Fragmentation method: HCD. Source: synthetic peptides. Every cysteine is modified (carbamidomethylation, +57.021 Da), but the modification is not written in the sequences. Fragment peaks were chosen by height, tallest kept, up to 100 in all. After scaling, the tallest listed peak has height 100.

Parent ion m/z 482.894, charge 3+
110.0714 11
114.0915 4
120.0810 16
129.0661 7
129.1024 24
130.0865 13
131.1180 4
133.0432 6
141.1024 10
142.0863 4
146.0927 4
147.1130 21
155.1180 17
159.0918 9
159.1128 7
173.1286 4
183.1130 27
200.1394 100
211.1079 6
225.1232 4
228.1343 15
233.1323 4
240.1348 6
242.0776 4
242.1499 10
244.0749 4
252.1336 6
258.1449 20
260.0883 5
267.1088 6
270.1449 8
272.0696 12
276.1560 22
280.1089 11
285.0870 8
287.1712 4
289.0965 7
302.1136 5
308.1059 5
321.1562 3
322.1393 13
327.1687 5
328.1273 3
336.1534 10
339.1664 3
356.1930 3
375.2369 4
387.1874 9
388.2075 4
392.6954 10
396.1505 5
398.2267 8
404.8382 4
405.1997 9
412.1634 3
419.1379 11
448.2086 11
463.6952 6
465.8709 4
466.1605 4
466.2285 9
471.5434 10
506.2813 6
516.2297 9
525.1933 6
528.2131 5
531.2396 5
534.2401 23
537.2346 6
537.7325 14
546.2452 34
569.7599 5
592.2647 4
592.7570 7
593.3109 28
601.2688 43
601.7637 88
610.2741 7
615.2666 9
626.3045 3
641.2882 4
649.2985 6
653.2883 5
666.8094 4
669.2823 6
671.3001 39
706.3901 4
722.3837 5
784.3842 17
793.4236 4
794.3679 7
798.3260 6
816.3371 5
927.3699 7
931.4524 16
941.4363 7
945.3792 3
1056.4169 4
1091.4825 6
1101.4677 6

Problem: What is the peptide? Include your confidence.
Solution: NLQCFLHEEEK
Confidence: 99%
Alternative assignments: none

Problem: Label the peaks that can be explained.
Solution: 110.0714 [Imm-H]; 120.0810 [Imm-F]; 129.1024 [y1-H2O]; 130.0865 [y1-NH3]; 133.0432 [Imm-C(cam)]; 147.1130 [y1]; 200.1394 [a2]; 211.1079 [b2-NH3]; 228.1343 [b2]; 242.1499 [internal-LQ]; 258.1449 [y2-H2O]; 267.1088 [internal-HE]; 276.1560 [y2]; 280.1089 [internal-CF-CO]; 289.0965 [internal-QC]; 308.1059 [internal-CF]; 336.1534 [y5(2+)]; 339.1664 [b3-NH3]; 356.1930 [b3]; 387.1874 [y3-H2O]; 392.6954 [y6(2+)]; 396.1505 [internal-HEE]; 405.1997 [y3]; 466.2285 [y7(2+)]; 516.2297 [y4-H2O]; 525.1933 [internal-HEEE]; 534.2401 [y4]; 537.2346 [y8-H2O(2+)]; 537.7325 [y8-NH3(2+)]; 546.2452 [y8(2+)]; 601.2688 [y9-H2O(2+)]; 601.7637 [y9-NH3(2+)]; 610.2741 [y9(2+)]; 653.2883 [y5-H2O]; 671.3001 [y5]; 784.3842 [y6]; 931.4524 [y7]; 1091.4825 [y8]